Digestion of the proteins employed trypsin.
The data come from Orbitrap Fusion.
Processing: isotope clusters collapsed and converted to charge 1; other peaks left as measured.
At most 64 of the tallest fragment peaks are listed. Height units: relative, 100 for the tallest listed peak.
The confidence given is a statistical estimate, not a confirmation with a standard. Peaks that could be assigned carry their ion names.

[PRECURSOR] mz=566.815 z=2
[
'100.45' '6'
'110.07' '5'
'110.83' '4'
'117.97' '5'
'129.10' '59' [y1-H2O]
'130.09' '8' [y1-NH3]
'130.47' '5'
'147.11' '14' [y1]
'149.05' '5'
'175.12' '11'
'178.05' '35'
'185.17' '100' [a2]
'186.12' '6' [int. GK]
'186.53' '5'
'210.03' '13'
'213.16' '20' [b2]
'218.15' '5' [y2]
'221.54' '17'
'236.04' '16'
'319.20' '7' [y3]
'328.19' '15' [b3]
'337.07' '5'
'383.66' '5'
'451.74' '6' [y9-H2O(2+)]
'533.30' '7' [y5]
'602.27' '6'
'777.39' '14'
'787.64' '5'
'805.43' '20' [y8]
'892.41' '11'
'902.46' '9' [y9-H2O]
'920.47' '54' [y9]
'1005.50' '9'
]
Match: LVDSGKVDTAK
Probability correct: 0.99
Also possible: nothing close
Molecular formula: C48H85N13O18
Monoisotopic mass: 1131.6136 Da
Share of listed intensity explained: 64%
Bond coverage: 6 of 10
Neutral mass: 1131.615 Da